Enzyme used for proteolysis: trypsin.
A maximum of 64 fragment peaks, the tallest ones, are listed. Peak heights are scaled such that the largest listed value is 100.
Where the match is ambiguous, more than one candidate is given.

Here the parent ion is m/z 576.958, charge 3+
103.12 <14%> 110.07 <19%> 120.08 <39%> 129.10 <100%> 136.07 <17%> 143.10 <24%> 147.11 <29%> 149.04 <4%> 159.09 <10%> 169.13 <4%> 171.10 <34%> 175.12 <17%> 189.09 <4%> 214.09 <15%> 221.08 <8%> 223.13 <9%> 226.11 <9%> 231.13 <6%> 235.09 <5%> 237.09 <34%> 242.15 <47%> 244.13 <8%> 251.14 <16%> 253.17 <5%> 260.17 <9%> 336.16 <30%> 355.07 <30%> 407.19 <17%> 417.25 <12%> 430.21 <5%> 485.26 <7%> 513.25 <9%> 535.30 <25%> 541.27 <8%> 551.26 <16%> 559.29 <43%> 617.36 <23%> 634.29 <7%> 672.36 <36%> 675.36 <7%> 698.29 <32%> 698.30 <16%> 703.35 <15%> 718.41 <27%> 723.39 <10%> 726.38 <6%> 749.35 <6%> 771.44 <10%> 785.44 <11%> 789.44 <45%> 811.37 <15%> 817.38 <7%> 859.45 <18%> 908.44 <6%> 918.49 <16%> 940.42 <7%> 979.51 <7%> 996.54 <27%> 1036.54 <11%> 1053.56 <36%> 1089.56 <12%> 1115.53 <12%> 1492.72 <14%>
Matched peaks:
| m/z | ion |
|---|---|
| 175.12 | y1 +R |
| 417.25 | y3 +IE |
| 617.36 | y5 +SL |
| 718.41 | y6 +T |
| 789.44 | y7 +A |
| 918.49 | y8 +E |
| 551.26 | b5 |
| 698.29 | b6 +M(ox) |
| 811.37 | b7 +L |
| 940.42 | b8 +E |
| 771.44 | y7-H2O |
| 634.29 | b6-CH4SO |
| 110.07 | imm(H) |
Putative peptide: LHGNEM(ox)LEATSLIER
Probability: 99%
Mods: oxidation on M6
Chemical formula: C72H121N21O26S
Theoretical neutral mass: 1727.8512 Da
Intensity explained: 22%
Backbone bonds with an ion: 8 of 14
Order not fixed by the main ion series: L1-E5, S11-L12, I13-E14